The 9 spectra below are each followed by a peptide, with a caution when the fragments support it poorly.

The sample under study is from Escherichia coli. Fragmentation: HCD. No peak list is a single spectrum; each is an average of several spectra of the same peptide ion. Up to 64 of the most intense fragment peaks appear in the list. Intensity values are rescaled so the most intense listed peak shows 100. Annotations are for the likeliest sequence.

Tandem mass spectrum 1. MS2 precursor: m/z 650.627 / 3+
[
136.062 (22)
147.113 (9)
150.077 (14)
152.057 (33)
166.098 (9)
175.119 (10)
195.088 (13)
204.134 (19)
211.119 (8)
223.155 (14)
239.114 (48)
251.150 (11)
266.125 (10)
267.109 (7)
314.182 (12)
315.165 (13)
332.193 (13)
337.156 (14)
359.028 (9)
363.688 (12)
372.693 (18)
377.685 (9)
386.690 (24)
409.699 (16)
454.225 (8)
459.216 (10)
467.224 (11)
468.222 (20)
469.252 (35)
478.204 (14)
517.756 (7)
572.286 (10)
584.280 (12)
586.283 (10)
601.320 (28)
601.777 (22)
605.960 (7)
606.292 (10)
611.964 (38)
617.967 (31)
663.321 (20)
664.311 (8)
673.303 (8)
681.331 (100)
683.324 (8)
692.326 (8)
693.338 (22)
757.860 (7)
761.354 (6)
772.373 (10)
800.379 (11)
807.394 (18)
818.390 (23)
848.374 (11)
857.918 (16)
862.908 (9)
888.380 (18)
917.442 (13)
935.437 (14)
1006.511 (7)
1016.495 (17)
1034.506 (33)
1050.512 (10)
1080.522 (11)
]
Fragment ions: {"147.113": "y1", "204.134": "y2", "332.193": "y3", "469.252": "y4", "584.280": "y5", "681.331": "y6", "818.390": "y7", "409.699": "y7++", "1080.522": "y9", "239.114": "b2", "467.224": "b4", "314.182": "y3-H2O", "315.165": "y3-NH3", "663.321": "y6-H2O", "664.311": "y6-NH3", "800.379": "y7-H2O", "693.338": "y12-H3PO4++", "757.860": "y13-H3PO4++", "807.394": "y14-H3PO4++", "857.918": "y15-H3PO4++", "673.303": "b6-H3PO4", "337.156": "b6-H3PO4++", "772.373": "b7-H3PO4", "386.690": "b7-H3PO4++", "935.437": "b8-H3PO4", "468.222": "b8-H3PO4++", "1034.506": "b9-H3PO4", "517.756": "b9-H3PO4++", "692.326": "b12-H3PO4++", "211.119": "a2", "617.967": "parent-H3PO4+++", "266.125": "int(HQ)", "267.109": "int(EH)", "478.204": "int(PDHQ)"}
Sequences that fit:
- HTVEHS[Phospho]VYVHPDHQGK [99%]
Modifications: phosphorylation on S6
Cleavages seen: 10 of 15
Protein: L-amino acid N-acyltransferase MnaT (mnaT, P76112)

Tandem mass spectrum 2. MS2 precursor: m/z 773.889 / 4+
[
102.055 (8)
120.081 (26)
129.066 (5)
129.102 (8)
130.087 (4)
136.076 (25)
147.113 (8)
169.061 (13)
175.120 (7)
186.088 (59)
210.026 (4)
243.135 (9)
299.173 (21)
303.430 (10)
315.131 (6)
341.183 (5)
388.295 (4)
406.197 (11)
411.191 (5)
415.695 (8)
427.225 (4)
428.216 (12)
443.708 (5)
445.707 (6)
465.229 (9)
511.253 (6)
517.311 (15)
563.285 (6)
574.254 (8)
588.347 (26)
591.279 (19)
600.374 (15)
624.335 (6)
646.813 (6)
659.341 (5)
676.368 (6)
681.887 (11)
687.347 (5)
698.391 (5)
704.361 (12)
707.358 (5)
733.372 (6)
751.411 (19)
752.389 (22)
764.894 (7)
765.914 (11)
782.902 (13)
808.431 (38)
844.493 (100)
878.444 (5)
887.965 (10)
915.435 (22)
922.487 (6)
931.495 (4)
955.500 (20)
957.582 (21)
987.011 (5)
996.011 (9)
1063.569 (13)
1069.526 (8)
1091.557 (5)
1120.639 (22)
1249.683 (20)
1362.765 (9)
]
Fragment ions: {"175.120": "y1", "517.311": "y4", "588.347": "y5", "751.411": "y6", "808.431": "y7", "955.500": "y8", "186.088": "b2", "315.131": "b3", "733.372": "b14++", "782.902": "b15++", "887.965": "b17++", "931.495": "b18++", "996.011": "b19++", "1069.526": "b20++", "169.061": "b2-NH3", "922.487": "b18-H2O++", "987.011": "b19-H2O++", "427.225": "int(PLSE)", "574.254": "int(PLSEM[Oxidation])", "102.055": "immonium E", "120.081": "immonium F", "136.076": "immonium Y"}
Sequences that fit:
- GQESEVTGVKIHAEVPLSEM[Oxidation]FGYATQLR [90%]
Modifications: oxidation on M20
Cleavages seen: 13 of 27
Protein: Elongation factor G (fusA, P0A6M8)

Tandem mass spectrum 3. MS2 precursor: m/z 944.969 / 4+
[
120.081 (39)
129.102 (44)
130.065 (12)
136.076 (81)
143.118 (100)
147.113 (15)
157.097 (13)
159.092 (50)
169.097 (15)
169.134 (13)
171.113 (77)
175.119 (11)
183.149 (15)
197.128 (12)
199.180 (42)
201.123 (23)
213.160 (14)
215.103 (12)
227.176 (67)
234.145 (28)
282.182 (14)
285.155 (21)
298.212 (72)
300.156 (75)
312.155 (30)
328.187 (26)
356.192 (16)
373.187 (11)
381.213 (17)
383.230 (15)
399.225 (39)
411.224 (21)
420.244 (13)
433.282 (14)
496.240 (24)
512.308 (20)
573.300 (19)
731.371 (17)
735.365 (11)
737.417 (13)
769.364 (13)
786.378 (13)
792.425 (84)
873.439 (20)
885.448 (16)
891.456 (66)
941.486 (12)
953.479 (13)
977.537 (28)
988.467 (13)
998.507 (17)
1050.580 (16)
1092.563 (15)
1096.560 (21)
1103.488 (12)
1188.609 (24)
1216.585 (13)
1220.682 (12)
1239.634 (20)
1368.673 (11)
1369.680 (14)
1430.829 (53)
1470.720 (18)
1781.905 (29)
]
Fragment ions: {"147.113": "y1", "234.145": "y2", "420.244": "y4", "792.425": "y7", "977.537": "y9", "1092.563": "y10", "1239.634": "y11", "1368.673": "y12", "735.365": "y13++", "873.439": "y15++", "171.113": "b2", "300.156": "b3", "399.225": "b4", "512.308": "b5", "129.102": "y1-H2O", "381.213": "b4-H2O", "885.448": "b15-NH3++", "143.118": "a2", "199.180": "int(LL-CO)", "201.123": "int(LS)", "213.160": "int(VL)", "227.176": "int(LL)", "373.187": "int(PFQ)", "120.081": "immonium F", "136.076": "immonium Y", "159.092": "immonium W", "1369.680": "y12 isotope"}
Sequences that fit:
- GIEVLLLSDRIDEWM[Oxidation]MNYLTEFDGKPFQSVSK [50%]
- GIEVLLLSDRIDEWMM[Oxidation]NYLTEFDGKPFQSVSK [40%]
Localization is not certain.
Protein: Chaperone protein HtpG (htpG, P0A6Z3)

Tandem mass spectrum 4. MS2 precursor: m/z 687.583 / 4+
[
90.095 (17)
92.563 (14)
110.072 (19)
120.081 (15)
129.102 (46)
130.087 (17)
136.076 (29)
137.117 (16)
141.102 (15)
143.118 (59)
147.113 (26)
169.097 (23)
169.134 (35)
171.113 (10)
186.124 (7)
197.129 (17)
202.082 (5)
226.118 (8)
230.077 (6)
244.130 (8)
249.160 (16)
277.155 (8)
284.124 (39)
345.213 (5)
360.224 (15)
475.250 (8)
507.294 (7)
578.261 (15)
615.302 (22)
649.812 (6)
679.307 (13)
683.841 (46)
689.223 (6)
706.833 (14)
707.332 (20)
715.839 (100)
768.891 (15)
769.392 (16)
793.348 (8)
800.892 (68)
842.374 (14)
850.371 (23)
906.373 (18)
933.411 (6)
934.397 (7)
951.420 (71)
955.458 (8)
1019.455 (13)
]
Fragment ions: {"147.113": "y1", "360.224": "y3", "475.250": "y4", "578.261": "y5", "679.307": "y6", "793.348": "y7", "850.371": "y8", "951.420": "y9", "171.113": "b2", "800.892": "b16++", "129.102": "y1-H2O", "130.087": "y1-NH3", "933.411": "y9-H2O", "934.397": "y9-NH3", "143.118": "a2", "284.124": "int(PAD)"}
Sequences that fit:
- GIPADKISARGM[Oxidation]GESNPVTGNTCDNVK [90%]
Modifications: oxidation on M12
Cleavages seen: 10 of 26
Protein: Outer membrane protein A (ompA, P0A910)

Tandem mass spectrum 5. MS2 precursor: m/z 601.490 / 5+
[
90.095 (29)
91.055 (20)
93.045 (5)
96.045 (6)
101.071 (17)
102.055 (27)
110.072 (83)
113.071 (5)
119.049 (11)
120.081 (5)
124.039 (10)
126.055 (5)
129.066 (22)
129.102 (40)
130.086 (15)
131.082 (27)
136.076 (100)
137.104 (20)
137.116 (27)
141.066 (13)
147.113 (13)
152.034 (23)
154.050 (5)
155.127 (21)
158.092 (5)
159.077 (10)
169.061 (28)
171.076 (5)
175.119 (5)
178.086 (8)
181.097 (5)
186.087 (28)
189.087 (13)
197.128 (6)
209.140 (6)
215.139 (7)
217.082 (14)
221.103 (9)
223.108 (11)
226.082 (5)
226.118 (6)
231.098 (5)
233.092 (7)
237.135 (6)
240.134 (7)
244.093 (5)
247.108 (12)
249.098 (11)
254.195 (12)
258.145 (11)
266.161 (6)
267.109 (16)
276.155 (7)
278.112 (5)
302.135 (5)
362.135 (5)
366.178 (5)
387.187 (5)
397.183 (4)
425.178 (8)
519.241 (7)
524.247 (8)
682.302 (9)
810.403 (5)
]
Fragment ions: {"147.113": "y1", "276.155": "y2", "519.241": "y4", "682.302": "y5", "810.403": "y6", "186.087": "b2", "129.102": "y1-H2O", "130.086": "y1-NH3", "258.145": "y2-H2O", "387.187": "y3-H2O", "169.061": "b2-NH3", "158.092": "a2", "302.135": "int(TEA)", "101.071": "immonium Q", "102.055": "immonium E", "110.072": "immonium H", "136.076": "immonium Y"}
Sequences that fit:
- GQYSELQNHHKTEALTQNNKYNEEK [90%]
Modifications: none
Cleavages seen: 6 of 24
Protein: Protein TraG (traG, P33790)

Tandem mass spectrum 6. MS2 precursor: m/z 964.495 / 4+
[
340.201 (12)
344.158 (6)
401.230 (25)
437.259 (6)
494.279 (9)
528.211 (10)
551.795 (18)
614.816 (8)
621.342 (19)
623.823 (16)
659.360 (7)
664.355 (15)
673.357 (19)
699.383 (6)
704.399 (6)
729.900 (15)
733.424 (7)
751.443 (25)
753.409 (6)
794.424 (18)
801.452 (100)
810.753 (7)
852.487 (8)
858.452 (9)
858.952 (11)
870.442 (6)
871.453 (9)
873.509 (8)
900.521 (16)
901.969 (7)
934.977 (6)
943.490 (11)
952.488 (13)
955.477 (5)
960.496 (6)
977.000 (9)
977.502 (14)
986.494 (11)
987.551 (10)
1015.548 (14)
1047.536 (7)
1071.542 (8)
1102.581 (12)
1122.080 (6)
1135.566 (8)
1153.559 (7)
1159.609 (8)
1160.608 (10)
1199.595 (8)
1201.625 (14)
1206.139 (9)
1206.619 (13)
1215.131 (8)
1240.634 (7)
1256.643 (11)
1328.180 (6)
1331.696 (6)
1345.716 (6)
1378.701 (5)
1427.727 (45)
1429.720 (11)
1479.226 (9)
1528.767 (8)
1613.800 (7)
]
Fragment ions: {"704.399": "y7", "801.452": "y8", "401.230": "y8++", "900.521": "y9", "1015.548": "y10", "1201.625": "y11", "1427.727": "y13", "1613.800": "y14", "871.453": "y15++", "977.000": "y17++", "1199.595": "y21++", "873.509": "b8", "437.259": "b8++", "987.551": "b9", "494.279": "b9++", "614.816": "b12-NH3++", "664.355": "b13-NH3++", "943.490": "b18-NH3++", "340.201": "int(PNK)", "528.211": "int(PEWD)", "977.502": "y17++ isotope"}
Sequences that fit:
- HNLRAPLANNGSVLEQSTPNKWPEWDVPGGQLTTK [90%]
Modifications: none
Cleavages seen: 12 of 34
Protein: Glucose-1-phosphatase (agp, P19926)

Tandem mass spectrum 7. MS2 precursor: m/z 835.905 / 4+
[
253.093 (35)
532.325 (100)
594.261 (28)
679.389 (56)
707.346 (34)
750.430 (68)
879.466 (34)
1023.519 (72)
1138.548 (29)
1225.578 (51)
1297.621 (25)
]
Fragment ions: {"532.325": "y4", "679.389": "y5", "750.430": "y6", "879.466": "y7", "1023.519": "y9", "1138.548": "y10", "1225.578": "y11", "253.093": "b2", "594.261": "b6", "707.346": "b7"}
Sequences that fit:
- HN[Deamidated]GGQVIHSADERVPFAEVASDGSEAFPFLR [90%]
Modifications: deamidation on N2
Cleavages seen: 10 of 30
Protein: N-methyl-L-tryptophan oxidase (solA, P40874)

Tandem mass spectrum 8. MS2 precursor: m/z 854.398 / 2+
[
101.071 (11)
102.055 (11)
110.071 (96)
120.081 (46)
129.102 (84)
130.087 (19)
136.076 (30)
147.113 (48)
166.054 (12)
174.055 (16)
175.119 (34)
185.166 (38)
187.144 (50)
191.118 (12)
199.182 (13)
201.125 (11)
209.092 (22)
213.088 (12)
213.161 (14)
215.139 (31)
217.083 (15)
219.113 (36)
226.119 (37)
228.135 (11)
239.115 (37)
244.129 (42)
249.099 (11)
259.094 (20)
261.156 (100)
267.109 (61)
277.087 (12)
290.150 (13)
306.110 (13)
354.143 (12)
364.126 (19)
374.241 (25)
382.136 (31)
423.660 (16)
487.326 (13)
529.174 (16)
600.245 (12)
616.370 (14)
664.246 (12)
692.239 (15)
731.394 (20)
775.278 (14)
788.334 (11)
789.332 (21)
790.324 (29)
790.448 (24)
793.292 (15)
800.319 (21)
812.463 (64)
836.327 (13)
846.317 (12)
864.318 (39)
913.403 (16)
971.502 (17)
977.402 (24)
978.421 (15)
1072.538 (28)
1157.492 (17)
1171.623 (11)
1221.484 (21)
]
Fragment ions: {"147.113": "y1", "261.156": "y2", "374.241": "y3", "487.326": "y4", "616.370": "y5", "731.394": "y6", "267.109": "b2", "382.136": "b3", "529.174": "b4", "692.239": "b5", "793.292": "b6", "864.318": "b7", "977.402": "b8", "1221.484": "b10", "129.102": "y1-H2O", "130.087": "y1-NH3", "244.129": "y2-NH3", "249.099": "b2-H2O", "364.126": "b3-H2O", "775.278": "b6-H2O", "800.319": "b7-CH4SO", "846.317": "b7-H2O", "423.660": "b7-H2O++", "913.403": "b8-CH4SO", "1157.492": "b10-CH4SO", "239.115": "a2", "354.143": "a3", "664.246": "a5", "836.327": "a7", "228.135": "int(IN)", "102.055": "immonium E", "110.071": "immonium H", "136.076": "immonium Y", "978.421": "b8 isotope"}
Sequences that fit:
- HEDM[Oxidation]YTAIN[Deamidated]ELINK [99%]
Modifications: oxidation on M4 and deamidation on N9
Cleavages seen: 12 of 13
Protein: Ribosome-associated inhibitor A (raiA, P0AD49)

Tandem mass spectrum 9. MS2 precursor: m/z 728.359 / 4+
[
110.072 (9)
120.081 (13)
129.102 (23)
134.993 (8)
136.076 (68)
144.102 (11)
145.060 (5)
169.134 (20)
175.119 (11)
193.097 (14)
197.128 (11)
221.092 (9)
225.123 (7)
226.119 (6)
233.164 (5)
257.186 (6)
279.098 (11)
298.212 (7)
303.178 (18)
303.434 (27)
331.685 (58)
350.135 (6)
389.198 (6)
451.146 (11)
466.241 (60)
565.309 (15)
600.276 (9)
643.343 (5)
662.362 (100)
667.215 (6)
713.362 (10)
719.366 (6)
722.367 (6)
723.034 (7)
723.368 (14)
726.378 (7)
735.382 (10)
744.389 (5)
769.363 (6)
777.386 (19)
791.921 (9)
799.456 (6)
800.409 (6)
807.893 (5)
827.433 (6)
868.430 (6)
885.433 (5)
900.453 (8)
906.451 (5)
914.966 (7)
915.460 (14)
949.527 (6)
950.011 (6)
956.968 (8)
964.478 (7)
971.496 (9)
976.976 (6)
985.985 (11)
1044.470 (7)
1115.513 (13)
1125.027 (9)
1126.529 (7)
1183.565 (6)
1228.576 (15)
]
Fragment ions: {"175.119": "y1", "303.178": "y3", "466.241": "y4", "565.309": "y5", "662.362": "y6", "331.685": "y6++", "777.386": "y7", "389.198": "y7++", "221.092": "b2", "350.135": "b3", "600.276": "b5", "713.362": "b6", "1044.470": "b9", "1115.513": "b10", "1228.576": "b11", "735.382": "b13++", "791.921": "b14++", "985.985": "b18++", "1125.027": "b20++", "769.363": "y14-NH3++", "726.378": "b13-H2O++", "976.976": "b18-H2O++", "193.097": "a2", "169.134": "int(PV-CO)", "197.128": "int(PV)", "279.098": "int(YD)", "451.146": "int(N[Deamidated]GYD)", "110.072": "immonium H", "136.076": "immonium Y"}
Sequences that fit:
- GYEIHISDEALKLLSEN[Deamidated]GYDPVYGAR [99%]
Modifications: deamidation on N17
Cleavages seen: 16 of 25
Protein: Chaperone protein ClpB (clpB, P63284)